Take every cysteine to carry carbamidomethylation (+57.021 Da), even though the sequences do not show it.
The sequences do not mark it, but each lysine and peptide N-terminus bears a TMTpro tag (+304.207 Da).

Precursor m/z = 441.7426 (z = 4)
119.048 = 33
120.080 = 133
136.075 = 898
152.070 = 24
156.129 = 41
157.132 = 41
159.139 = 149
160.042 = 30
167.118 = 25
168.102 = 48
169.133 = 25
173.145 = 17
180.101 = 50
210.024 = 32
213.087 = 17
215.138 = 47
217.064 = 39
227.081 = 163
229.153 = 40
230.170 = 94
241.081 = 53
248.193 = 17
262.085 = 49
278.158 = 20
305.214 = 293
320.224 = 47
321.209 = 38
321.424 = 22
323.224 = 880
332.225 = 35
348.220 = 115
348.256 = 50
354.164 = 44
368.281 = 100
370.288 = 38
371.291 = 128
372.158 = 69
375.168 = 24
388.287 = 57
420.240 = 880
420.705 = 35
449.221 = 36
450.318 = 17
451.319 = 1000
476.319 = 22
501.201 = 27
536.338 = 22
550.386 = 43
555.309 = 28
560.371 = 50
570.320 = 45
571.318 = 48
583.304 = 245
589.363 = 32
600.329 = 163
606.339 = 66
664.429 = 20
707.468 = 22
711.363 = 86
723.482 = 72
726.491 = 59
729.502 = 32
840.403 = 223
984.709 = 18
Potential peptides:
1. DYQELM[Oxidation]NVK (confident)
Bonds covered: 7 of 8
Observed mass: 1762.941 Da
Fragment assignments: 136.08 immonium Y | 262.09 internal M[Oxidation]N | 305.21 tag ion | 375.17 internal LM[Oxidation]N | 420.24 b1 | 451.32 y1 | 550.39 y2 | 555.31 a2 | 583.30 b2 | 664.43 y3 | 711.36 b3 | 840.40 b4

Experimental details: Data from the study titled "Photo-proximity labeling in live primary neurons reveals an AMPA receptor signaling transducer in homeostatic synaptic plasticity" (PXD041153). Organism of origin: Rattus norvegicus. Conditions of this sample: material: primary neurons. Enzyme used for proteolysis: trypsin. The spectra were recorded on Orbitrap Exploris 480. These are deconvoluted peaks, so an ion of higher charge, the precursor included, can appear at its 1+ m/z.